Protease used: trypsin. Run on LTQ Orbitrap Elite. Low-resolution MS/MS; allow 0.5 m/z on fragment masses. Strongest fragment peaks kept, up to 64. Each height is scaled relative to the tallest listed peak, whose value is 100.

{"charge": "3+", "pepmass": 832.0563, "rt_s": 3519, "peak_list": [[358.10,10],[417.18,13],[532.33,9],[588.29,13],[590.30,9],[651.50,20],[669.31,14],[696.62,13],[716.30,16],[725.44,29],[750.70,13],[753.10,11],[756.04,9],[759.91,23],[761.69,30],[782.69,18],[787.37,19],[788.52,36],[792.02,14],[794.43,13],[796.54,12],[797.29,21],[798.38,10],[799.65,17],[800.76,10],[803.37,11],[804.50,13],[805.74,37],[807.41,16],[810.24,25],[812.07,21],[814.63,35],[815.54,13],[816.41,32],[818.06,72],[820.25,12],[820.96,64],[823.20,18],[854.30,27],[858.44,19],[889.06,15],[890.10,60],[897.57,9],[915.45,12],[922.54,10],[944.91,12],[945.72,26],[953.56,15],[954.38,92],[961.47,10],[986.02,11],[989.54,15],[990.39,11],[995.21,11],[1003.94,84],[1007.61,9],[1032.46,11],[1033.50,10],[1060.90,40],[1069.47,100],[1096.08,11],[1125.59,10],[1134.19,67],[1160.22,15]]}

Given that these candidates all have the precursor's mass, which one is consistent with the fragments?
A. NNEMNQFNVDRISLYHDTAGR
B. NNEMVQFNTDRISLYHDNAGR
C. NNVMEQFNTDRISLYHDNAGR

B, i.e. NNEMVQFNTDRISLYHDNAGR. Per candidate, the matched b and y ions number 5 for A, 16 for B and 13 for C.

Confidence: high, 99%
Matched peaks:
417.18 y(4)
532.33 y(5)
669.31 y(6)
1032.46 y(9)
651.50 y(11)^2
816.41 y(14)^2
890.10 y(15)^2
954.38 y(16)^2
1003.94 y(17)^2
1069.47 y(18)^2
358.10 b(3)
588.29 b(5)
716.30 b(6)